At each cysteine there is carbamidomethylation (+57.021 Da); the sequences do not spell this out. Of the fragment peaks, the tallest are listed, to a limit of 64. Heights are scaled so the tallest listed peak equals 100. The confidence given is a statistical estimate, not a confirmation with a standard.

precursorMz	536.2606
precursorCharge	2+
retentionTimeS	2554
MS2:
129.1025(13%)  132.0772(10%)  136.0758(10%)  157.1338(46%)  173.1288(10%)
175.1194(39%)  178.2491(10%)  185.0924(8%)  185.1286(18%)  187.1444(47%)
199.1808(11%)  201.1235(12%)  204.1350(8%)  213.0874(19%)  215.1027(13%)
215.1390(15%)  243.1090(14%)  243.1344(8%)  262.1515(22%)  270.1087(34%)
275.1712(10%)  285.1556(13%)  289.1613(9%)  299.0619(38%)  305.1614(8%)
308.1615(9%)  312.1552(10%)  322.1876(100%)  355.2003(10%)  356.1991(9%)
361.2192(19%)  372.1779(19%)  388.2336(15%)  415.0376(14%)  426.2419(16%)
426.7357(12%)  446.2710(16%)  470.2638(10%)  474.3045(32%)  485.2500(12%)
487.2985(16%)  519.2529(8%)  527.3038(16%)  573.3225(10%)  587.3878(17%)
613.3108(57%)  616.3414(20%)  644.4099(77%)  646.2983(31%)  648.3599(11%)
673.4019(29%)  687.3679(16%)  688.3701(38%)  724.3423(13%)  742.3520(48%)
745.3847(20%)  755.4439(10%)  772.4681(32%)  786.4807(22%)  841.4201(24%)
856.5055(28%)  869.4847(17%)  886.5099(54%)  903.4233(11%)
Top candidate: ETVEGAFYR
Match confidence: 95%
Lower-ranked matches: none close
Mods: none
Bond coverage: 5 of 8
Order taken from the database: E1-T2, G5-A6, F7-Y8
Labelled peaks: y1 (175.12) | y3 (485.25) | y5 (613.31) | y6 (742.35) | y7 (841.42) | y6-H2O (724.34) | b2-H2O (213.09) | b3-H2O (312.16) | immonium Y (136.08)
Looks chimeric with: ALNQGLLVSR [z=2] - b2 (185.13) | y2 (262.15) | y3 (361.22) | y4 (474.30) | y5 (587.39) | y6 (644.41) | y7 (772.47) | y8 (886.51)

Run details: The sample was sourced from Moorella thermoacetica ATCC 39073. Recorded for this sample: strain: ATCC 39073. Proteins were proteolysed with trypsin. Instrument: Orbitrap Fusion Lumos (fragmentation by HCD).